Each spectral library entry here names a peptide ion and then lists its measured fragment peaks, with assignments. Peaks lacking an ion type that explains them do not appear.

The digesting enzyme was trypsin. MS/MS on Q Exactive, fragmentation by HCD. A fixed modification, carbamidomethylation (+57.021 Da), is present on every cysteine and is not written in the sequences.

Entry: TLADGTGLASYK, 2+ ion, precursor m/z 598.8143
129.103 18 y1-H2O+
136.076 14 Imm-Y
147.113 7 y1+
187.145 100 a2+
197.129 7 b2-H2O+
215.140 34 b2+
216.098 7 internal GTG
397.208 8 y3+
468.247 5 y4+
638.354 6 y6+
796.425 16 y8+
911.448 12 y9+
982.487 35 y10+
Match confidence: 0.99

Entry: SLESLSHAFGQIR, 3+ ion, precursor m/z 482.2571
102.055 8 Imm-E
110.072 16 Imm-H
120.081 42 Imm-F
173.129 100 a2+
175.119 14 y1+
201.124 21 b2+
225.099 5 internal SH
288.203 6 y2+
414.727 11 y7++
458.243 12 y8++
473.288 7 y4+
558.302 10 y10++
613.819 10 y11-H2O++
614.319 11 y11-H2O++ iso1
620.353 17 y5+
622.826 12 y11++
691.390 25 y6+
828.447 8 y7+
915.482 9 y8+
Match confidence: 0.99